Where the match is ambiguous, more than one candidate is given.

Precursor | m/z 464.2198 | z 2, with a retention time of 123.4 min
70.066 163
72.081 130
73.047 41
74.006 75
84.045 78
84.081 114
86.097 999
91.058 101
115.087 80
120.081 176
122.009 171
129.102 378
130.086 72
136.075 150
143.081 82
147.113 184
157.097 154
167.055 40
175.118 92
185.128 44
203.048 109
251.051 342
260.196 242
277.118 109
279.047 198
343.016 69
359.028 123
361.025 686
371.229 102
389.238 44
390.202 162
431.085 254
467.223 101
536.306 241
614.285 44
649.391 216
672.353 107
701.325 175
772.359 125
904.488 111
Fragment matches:
147.113: y1 +K
260.196: y2 +L
389.238: y3 +E
536.306: y4 +F
649.391: y5 +I
279.047: b2 +C(+45.99)E
129.102: y1-H2O
130.086: y1-NH3
371.229: y3-H2O
122.009: a1
251.051: a2
277.118: FE internal
390.202: EIF internal
84.045: imm(E-H2O)
84.081: imm(K-NH3)
86.097: imm(L/I)
120.081: imm(F)
First choice: C(+45.99)EIFELK [99%]
PTMs: methylthio (MMTS) blocking on C1
Precursor error: +1.0 ppm
Share of listed intensity explained: 56%
Backbone bonds with an ion: 5 of 6
Protein: CTP synthase 2 (URA8, P38627)
Residues: 520-526
Species: Saccharomyces cerevisiae
Measured neutral mass: 926.425 Da
Order not fixed by the main ion series: C1-E2

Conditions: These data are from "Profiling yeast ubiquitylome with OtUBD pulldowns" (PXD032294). Species: Saccharomyces cerevisiae. The sample: material: whole cell lysate, affinity pulldown eluate; medium: YPD; time: mid-exponential phase. Protease used: trypsin. Instrument of acquisition: Q Exactive.